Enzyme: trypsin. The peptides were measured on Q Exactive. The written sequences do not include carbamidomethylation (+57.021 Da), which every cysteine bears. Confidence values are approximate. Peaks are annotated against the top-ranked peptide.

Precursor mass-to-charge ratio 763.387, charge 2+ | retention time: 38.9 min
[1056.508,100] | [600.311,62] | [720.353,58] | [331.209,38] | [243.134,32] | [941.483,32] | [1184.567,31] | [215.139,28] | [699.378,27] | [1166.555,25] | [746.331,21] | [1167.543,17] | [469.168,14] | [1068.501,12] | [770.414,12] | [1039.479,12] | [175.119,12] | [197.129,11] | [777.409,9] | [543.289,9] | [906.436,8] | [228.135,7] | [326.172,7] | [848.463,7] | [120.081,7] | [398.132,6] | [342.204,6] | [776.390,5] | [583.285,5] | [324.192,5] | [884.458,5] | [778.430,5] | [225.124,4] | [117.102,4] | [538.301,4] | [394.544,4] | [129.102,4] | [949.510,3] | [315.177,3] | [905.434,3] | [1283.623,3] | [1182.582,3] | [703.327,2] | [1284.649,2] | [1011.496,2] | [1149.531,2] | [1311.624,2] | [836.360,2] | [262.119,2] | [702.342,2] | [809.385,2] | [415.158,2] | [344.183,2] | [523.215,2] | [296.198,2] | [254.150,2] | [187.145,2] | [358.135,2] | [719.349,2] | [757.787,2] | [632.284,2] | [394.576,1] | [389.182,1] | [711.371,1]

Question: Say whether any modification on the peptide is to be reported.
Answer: Yes, the peptide bears deamidation on N5.

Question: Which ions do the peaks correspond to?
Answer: y1 +R 175.119, y3 +GV 331.209, y5 +PD 543.289, y6 +G 600.311, y7 +V 699.378, y8 +A 770.414, y9 +N 884.458, y10 +G 941.483, y11 +N[+0.9840] 1056.508, y12 +Q 1184.567, b2 +EL 243.134, b3 +V 342.204, y6-NH3 583.285, y11-NH3 1039.479, y12-H2O 1166.555, y12-NH3 1167.543, b2-H2O 225.124, b3-H2O 324.192, b8-H2O 809.385, a2 215.139, internal-VQ 228.135, internal-VGP 254.150, internal-N[+0.9840]GNA 358.135, internal-QN[+0.9840]GN 415.158

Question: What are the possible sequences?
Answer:
1) ELVQN[+0.9840]GNAVGPDGVR, high, 99%

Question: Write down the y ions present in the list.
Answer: y1, y3, y5, y6, y7, y8, y9, y10, y11 and y12.